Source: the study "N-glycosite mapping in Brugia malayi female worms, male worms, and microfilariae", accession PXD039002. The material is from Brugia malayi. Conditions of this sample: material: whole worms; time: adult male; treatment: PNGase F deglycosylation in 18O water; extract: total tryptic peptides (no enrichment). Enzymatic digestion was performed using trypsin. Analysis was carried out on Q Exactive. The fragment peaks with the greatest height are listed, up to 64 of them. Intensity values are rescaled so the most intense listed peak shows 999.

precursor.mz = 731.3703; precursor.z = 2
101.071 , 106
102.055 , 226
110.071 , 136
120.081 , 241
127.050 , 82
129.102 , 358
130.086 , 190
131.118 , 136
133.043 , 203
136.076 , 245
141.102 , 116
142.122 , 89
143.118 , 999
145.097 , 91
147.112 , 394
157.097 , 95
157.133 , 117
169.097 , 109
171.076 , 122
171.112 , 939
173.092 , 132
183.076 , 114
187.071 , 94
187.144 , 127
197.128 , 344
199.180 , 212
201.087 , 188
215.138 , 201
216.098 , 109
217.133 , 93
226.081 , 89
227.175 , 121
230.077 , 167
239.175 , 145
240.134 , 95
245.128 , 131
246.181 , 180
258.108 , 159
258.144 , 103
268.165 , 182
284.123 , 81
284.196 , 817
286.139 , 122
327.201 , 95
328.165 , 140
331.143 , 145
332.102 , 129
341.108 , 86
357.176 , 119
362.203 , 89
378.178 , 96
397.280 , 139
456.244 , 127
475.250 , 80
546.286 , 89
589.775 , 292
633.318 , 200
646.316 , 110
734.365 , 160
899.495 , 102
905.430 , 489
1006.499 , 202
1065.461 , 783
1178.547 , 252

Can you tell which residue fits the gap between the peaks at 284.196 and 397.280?
That is a gap of 113.084, so it matches leucine or isoleucine (L/I) (residue mass 113.084).

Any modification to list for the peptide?
Yes (carbamidomethylation on C5).

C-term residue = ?
Lysine [K].

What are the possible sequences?
GILLC[Carbamidomethyl]GNTSANDVK
ID confidence: confident, 99%

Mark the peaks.
129.102: y1-H2O, 130.086: y1-NH3, 133.043: imm(C(cam)), 143.118: a2, 147.112: y1, 171.112: b2, 199.180: internal IL-CO, 216.098: internal NT, 227.175: internal IL, 230.077: internal ND, 246.181: y2, 284.196: b3, 331.143: internal LC[Carbamidomethyl]G, 332.102: internal C[Carbamidomethyl]GN, 397.280: b4, 475.250: y4, 546.286: y5, 589.775: y11 2+, 633.318: y6, 646.316: y12 2+, 734.365: y7, 905.430: y9, 1065.461: y10, 1178.547: y11

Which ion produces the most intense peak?
m/z 143.118 corresponds to a2, i.e. the first 2 residues (GI), charge 1+, minus CO.

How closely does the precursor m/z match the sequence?
Calculation gives m/z 731.3719, hence an error of -2.2 ppm.

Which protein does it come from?
BMA-TTR-48 (bma-ttr-47, A0A0H5SPU8), residues 34 to 47.

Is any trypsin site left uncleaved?
Count: 0.